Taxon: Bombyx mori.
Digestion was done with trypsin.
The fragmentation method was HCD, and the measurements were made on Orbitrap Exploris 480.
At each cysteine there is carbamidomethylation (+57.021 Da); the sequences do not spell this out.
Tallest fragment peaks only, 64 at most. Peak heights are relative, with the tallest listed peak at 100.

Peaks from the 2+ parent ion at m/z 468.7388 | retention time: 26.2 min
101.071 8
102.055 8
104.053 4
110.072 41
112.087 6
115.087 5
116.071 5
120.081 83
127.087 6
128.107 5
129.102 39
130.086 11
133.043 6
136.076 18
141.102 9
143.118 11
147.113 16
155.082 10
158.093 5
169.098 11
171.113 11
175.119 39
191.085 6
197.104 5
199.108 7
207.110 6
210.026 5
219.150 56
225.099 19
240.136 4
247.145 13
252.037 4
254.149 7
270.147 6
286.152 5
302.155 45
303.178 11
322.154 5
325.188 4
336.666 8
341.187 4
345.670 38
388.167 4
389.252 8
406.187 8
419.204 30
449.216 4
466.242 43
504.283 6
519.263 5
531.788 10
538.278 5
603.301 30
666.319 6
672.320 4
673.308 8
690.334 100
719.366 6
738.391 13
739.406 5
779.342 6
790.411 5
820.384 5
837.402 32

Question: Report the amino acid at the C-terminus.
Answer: The residue is arginine (R).

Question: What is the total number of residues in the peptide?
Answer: The peptide is 7 residues long.

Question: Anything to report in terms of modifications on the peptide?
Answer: Nope.

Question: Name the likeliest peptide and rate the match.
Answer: VFSHYQR, 99%

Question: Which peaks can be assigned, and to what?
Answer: 101.071 = immonium Q, 110.072 = immonium H, 112.087 = immonium R-NH3, 120.081 = immonium F, 136.076 = immonium Y, 158.093 = y1-NH3, 175.119 = y1, 197.104 = internal SH-CO, 219.150 = a2, 225.099 = internal SH, 247.145 = b2, 286.152 = y2-NH3, 302.155 = y4++, 303.178 = y2, 336.666 = y5-H2O++, 345.670 = y5++, 419.204 = y6++, 449.216 = y3-NH3, 466.242 = y3, 603.301 = y4, 672.320 = y5-H2O, 673.308 = y5-NH3, 690.334 = y5, 820.384 = y6-NH3, 837.402 = y6
Probable second peptide in the scan: M[Oxidation]ANTDLTR [z=2] - 389.252 = y3, 504.283 = y4, 719.366 = y6, 790.411 = y7